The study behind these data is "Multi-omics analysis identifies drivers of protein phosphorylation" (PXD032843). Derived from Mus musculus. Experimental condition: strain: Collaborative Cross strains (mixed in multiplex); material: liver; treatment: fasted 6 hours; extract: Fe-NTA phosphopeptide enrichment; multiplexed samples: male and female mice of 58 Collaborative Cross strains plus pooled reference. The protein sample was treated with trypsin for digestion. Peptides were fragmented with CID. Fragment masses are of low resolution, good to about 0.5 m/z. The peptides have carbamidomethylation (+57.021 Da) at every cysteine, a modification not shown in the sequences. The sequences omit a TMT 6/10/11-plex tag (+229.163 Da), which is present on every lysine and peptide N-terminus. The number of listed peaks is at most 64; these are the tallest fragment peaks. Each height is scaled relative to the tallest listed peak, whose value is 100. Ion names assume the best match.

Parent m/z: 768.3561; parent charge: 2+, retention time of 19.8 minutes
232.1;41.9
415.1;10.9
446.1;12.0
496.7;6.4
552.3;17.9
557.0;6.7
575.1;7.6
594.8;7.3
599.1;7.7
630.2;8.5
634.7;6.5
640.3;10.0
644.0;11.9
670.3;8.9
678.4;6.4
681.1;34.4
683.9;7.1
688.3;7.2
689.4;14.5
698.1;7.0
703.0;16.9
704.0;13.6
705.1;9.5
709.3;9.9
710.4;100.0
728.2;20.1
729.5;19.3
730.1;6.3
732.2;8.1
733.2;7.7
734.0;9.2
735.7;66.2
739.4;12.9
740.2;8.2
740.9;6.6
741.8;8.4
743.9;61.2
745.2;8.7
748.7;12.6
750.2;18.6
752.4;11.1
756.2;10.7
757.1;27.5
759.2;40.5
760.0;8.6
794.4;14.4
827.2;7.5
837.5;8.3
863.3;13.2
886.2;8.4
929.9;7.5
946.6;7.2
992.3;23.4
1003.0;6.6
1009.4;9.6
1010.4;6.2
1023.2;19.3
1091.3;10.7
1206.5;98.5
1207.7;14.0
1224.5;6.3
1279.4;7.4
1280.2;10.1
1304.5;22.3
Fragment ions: y2 +GR (232.1) | y4 +VD (446.1) | y5 +E (575.1) | b2 +GQ (415.1) | b3 +H (552.3) | b5 +EL (794.4) | b9 (1304.5) | b7-H3PO4++ (496.7) | b9-H3PO4 (1206.5) | precursor-H2O++ (759.2)
Sequences that fit:
* GQHELS[Phospho]EVDGR (very strong)
Mods: phosphorylation on S6 | Error: -0.2 ppm | Measured neutral mass: 1534.698 Da | Residues whose order the peaks leave open: G1-Q2, E4-L5, V8-D9, G10-R11